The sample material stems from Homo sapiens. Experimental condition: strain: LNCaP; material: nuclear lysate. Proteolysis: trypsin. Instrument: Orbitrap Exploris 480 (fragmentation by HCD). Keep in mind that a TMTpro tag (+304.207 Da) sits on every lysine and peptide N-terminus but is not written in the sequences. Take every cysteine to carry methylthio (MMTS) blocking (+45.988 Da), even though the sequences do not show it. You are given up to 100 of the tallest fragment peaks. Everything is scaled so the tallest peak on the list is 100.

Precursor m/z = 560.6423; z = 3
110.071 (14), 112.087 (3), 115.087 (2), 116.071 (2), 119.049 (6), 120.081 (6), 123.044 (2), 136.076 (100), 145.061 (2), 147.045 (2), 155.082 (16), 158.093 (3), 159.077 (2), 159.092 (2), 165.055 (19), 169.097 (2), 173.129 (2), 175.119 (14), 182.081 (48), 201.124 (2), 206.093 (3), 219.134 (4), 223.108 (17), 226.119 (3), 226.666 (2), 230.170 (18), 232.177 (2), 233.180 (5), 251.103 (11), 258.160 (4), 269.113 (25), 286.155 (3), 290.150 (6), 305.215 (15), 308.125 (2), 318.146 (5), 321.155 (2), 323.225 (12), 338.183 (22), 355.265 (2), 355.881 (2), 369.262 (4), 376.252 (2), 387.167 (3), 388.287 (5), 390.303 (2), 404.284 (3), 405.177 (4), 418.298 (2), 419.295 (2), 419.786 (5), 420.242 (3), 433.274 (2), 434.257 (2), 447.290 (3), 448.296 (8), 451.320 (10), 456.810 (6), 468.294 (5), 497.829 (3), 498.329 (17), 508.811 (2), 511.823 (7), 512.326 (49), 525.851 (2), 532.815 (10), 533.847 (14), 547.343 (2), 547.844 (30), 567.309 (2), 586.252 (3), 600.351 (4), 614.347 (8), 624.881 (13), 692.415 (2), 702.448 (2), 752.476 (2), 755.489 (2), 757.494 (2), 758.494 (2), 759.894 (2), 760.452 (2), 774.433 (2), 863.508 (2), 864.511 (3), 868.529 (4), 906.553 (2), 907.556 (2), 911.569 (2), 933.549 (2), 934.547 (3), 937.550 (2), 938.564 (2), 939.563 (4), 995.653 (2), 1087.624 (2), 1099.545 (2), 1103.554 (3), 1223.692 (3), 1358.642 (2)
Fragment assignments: 182.08 y1; 269.11 y2; 586.25 y5; 369.26 b1(2+); 419.79 b2(2+); 448.30 b3(2+); 512.33 b4(2+); 547.84 b5(2+); 624.88 b7(2+); 251.10 y2-18; 155.08 PG internal; 159.08 TG internal; 169.10 AP internal; 226.12 APG internal; 308.13 GYS internal; 318.15 PGY internal; 405.18 PGYS internal; 136.08 imm Y; 305.22 intact tag
Hits: {"KTGQAPGYSY": "secure, 99%"}
Backbone bonds with an ion: 8 of 9
Protein match: Cytochrome c (CYCS, P99999)
Protein positions: 40-49
Organism: Homo sapiens
Neutral mass: 1678.905 Da
Peptide ends: one end was not made by the enzyme